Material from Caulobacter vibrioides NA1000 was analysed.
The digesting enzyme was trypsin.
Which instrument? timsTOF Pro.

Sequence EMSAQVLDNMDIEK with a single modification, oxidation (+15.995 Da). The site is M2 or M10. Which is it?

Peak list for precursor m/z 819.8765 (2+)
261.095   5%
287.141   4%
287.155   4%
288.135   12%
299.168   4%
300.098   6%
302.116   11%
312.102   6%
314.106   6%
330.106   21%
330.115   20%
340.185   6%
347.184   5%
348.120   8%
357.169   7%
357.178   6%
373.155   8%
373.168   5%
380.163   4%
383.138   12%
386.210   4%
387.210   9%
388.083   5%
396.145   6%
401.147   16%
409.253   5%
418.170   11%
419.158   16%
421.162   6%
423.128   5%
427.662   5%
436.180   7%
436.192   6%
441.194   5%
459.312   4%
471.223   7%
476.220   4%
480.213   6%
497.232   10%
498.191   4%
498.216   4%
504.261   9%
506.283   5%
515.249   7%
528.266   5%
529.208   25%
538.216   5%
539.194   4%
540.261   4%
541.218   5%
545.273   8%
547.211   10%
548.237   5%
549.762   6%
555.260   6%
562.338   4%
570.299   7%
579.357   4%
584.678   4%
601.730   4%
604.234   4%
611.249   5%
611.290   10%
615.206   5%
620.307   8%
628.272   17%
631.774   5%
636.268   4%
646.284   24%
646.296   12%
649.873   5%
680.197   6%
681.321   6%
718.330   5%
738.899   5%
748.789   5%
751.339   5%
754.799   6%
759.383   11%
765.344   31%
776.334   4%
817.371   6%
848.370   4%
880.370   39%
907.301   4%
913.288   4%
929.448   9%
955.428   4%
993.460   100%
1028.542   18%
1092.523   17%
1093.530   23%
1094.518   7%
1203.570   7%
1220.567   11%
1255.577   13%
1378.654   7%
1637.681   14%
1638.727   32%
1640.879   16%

The modified site is M10, giving EMSAQVLDNM(+15.99)DIEK. Checked against y6 at 765.344, y7 at 880.370 and y8 at 993.460: M10 fits, no fit for M2.

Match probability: 0.99
What each peak is: 261.095 b2, 299.168 internal AQV, 330.115 b3-18, 348.120 b3, 401.147 b4-18, 419.158 b4, 497.232 y8^2+, 504.261 y4, 529.208 b5-18, 547.211 b5, 628.272 b6-18, 646.284 b6, 681.321 y12-17^2+, 759.383 b7, 765.344 y6, 880.370 y7, 993.460 y8, 1092.523 y9, 1203.570 y10-17, 1220.567 y10, 1378.654 y12, 1638.727 precursor